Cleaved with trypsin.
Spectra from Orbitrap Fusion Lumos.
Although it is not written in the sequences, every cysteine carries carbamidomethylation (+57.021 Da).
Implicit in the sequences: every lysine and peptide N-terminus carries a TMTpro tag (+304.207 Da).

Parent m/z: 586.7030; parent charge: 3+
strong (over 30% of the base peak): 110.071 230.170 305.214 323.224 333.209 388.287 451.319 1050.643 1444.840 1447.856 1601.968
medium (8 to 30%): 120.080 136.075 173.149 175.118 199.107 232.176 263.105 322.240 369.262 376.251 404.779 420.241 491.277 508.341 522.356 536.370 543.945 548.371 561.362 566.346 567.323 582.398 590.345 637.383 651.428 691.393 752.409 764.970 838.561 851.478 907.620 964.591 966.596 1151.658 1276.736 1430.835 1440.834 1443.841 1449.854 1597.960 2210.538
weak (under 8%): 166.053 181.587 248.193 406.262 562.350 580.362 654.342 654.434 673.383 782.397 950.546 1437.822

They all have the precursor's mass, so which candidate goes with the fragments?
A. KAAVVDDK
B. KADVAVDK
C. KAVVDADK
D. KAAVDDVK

C fits best. b and y ions matched to peaks: 5 for A, 6 for B, 10 for C and 5 for D.

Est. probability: 99%
Fragment ions: y1 451.319, y2 566.346, y3 637.383, y4 752.409, y5 851.478, y6 950.546, b1^2+ 369.262, b2^2+ 404.779, b3 907.620, b5^2+ 561.362, intact tag 305.214